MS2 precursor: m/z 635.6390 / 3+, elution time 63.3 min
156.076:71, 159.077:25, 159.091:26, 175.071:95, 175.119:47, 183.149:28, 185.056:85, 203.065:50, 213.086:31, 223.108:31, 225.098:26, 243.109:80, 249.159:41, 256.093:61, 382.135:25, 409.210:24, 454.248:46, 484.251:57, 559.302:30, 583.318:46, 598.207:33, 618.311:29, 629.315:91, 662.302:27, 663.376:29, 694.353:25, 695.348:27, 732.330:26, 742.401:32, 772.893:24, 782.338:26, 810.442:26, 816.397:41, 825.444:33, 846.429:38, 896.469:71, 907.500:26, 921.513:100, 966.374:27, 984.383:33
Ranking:
- N[+0.9840]SASEEDHLPLQVLQSH - 98%
Mods: deamidation on N1; Calculated monoisotopic mass: 1903.8912 Da; Explained intensity: 52%; Bonds covered: 8 of 16; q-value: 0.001; Organism: Mus musculus; Observed mass: 1903.895 Da
Fragment assignments:
156.076  y(1)
159.077  int SA
175.071  a(2)
185.056  b(2)-H2O
203.065  b(2)
225.098  y(2)-H2O
243.109  y(2)
256.093  b(3)-H2O
382.135  int EDH
484.251  y(4)
583.318  y(5)
694.353  y(6)-NH3
772.893  y(13)++
816.397  y(14)++
921.513  y(8)
966.374  b(9)-H2O
984.383  b(9)

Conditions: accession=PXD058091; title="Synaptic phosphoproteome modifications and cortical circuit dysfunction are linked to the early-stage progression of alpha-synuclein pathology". Taxonomy: Mus musculus. Recorded for this sample: strain: C57; material: sensorimotor cortex homogenate; treatment: alpha-synuclein preformed fibrils; time: 3 months post-injection; extract: phosphopeptide enrichment (PolyMAC). The peptides result from digestion with trypsin. Mass spectrometer: Orbitrap Fusion Lumos. Fragmentation method: HCD.